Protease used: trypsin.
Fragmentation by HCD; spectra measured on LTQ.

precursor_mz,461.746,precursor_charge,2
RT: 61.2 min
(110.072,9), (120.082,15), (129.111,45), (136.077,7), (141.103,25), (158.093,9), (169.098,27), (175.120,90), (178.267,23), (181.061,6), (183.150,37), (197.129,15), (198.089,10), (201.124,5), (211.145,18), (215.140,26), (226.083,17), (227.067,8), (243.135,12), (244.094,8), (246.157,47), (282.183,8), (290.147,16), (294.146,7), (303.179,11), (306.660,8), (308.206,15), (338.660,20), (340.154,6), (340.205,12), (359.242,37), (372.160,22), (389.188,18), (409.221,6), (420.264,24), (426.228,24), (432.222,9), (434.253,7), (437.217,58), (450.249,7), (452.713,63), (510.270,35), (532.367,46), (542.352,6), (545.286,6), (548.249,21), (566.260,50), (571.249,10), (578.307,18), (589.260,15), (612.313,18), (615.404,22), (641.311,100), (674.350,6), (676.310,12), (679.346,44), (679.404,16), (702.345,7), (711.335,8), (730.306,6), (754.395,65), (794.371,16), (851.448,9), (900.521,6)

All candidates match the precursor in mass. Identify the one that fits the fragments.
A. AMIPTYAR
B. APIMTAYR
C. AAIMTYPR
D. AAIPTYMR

Best fit: B
Matched b and y fragment ions: 6 for A, 9 for B, 3 for C and 3 for D.

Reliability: 99%
Annotated peaks: imm(Y) 136.077, a2 141.103, y1-NH3 158.093, b2 169.098, y1 175.120, b3 282.183, y3 409.221, y7++ 426.228, y4 510.270, y5 641.311, y6 754.395, y7 851.448
Probable second peptide in the scan: QDLEFDR (2+), giving b2 244.094, y2 290.147, y3 437.217, y4 566.260, y5 679.346, y6 794.371